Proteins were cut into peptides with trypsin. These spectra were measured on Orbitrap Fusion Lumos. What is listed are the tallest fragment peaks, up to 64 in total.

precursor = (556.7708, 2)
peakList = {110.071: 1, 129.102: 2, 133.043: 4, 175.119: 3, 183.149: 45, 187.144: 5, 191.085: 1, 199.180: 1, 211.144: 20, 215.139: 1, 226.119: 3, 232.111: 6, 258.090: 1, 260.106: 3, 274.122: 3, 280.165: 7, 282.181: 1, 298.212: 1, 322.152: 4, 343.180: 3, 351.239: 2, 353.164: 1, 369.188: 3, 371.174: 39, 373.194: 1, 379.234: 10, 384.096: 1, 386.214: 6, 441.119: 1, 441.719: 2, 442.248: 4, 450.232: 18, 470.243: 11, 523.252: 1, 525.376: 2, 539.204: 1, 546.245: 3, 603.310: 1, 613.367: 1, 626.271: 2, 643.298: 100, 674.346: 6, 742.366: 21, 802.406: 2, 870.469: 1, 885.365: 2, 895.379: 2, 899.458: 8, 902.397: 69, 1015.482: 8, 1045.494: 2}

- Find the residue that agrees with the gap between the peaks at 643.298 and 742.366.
  For a gap of 99.068, the match is valine (V), with residue mass 99.068.

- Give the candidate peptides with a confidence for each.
  1. PIC(+57.02)VPC(+57.02)PGGR	99%

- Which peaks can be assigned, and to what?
  133.043 imm. C(cam), 175.119 y1, 183.149 a2, 211.144 b2, 232.111 int(C(+57.02)V-28), 258.090 int(PC(+57.02)), 260.106 int(C(+57.02)V), 274.122 int(IC(+57.02)), 322.152 y6^2+, 343.180 a3, 353.164 b3-18, 369.188 y4-17, 371.174 b3, 386.214 y4, 442.248 a4, 470.243 b4, 546.245 y5, 626.271 y6-17, 643.298 y6, 742.366 y7, 885.365 y8-17, 902.397 y8, 1015.482 y9

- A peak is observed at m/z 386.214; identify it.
  Peak m/z 386.214 -> y4: the last 4 residues (PGGR), charge 1+.

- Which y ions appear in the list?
  y1, y4, y5, y6, y7, y8 and y9.

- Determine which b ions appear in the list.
  b2, b3 and b4.